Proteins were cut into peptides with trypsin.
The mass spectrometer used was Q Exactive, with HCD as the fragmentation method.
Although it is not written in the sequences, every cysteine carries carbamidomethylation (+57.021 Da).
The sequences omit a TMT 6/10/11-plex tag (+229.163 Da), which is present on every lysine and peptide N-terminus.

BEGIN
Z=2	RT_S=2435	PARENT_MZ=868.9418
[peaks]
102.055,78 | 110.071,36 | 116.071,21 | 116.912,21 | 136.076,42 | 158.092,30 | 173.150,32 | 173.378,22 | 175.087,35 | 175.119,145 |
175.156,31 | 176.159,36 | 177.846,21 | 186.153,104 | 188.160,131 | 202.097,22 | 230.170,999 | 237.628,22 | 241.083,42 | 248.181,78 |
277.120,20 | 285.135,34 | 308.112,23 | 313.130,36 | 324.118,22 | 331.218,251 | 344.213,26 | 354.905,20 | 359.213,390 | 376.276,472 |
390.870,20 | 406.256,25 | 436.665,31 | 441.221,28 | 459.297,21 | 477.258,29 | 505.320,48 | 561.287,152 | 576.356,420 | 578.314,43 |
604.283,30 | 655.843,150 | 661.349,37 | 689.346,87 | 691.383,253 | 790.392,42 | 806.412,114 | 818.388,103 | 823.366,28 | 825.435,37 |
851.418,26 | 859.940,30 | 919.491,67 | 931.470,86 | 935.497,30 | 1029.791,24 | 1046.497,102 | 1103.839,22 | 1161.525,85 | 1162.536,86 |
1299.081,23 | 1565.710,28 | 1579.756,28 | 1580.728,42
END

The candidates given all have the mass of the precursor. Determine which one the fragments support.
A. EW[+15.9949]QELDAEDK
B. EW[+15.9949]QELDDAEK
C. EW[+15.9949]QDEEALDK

B fits best.

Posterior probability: 90%
Peak identities:
mz,ion
230.17,whole tag
376.28,y(1)
576.36,y(3)
359.21,b(1)
691.38,y(4)
331.22,a(1)
561.29,b(2)
806.41,y(5)
818.39,b(4)
1046.50,b(6)
689.35,b(3)
931.47,b(5)
1162.54,b(7) isotope
1161.53,b(7)
102.06,imm E
919.49,y(6)
505.32,y(2)
790.39,a(4)
661.35,a(3)
859.94,precursor-H2O++